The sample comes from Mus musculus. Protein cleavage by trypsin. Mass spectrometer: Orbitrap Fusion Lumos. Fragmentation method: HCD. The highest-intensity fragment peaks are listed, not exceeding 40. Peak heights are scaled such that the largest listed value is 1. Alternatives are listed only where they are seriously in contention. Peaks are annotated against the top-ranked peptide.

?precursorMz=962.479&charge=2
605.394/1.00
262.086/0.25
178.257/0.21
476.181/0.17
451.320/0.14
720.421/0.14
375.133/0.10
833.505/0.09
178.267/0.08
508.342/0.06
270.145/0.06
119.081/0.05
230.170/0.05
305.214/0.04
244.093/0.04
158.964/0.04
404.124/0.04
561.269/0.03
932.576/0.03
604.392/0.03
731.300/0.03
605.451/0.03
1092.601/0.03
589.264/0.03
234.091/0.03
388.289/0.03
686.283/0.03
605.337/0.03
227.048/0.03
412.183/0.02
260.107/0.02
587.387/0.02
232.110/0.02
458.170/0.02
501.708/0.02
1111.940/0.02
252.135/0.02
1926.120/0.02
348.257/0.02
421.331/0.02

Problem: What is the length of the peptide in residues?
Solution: Length: 14 residues.

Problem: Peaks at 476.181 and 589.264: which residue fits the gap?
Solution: They sit 113.083 apart, and that matches leucine or isoleucine (L/I) (residue mass 113.084).

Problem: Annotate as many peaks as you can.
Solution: 451.320 y1 +K(tmtpro); 508.342 y2 +G; 605.394 y3 +P; 720.421 y4 +D; 833.505 y5 +L; 932.576 y6 +V; 1092.601 y7 +C(cam); 262.086 b2 +TC(cam); 476.181 b4 +VD; 589.264 b5 +I; 587.387 y3-H2O; 458.170 b4-H2O; 686.283 b6-NH3; 234.091 a2; 561.269 a5; 232.110 int. C(cam)V-CO; 244.093 int. NE; 260.107 int. C(cam)V; 375.133 int. C(cam)VD; 404.124 int. NEC(cam); 305.214 intact tag

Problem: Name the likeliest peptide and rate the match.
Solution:
1) TC(cam)VDINEC(cam)VLDPGK(tmtpro), probability 0.99

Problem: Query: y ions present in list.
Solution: y1, y2, y3, y4, y5, y6 and y7.

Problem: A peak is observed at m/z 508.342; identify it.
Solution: Identity of m/z 508.342: y2 - the last 2 residues (GK), charge 1+.

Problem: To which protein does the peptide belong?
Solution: Fibrillin-1 (Fbn1, Q61554), residues 1972 to 1985.

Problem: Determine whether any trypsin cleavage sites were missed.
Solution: The peptide contains none.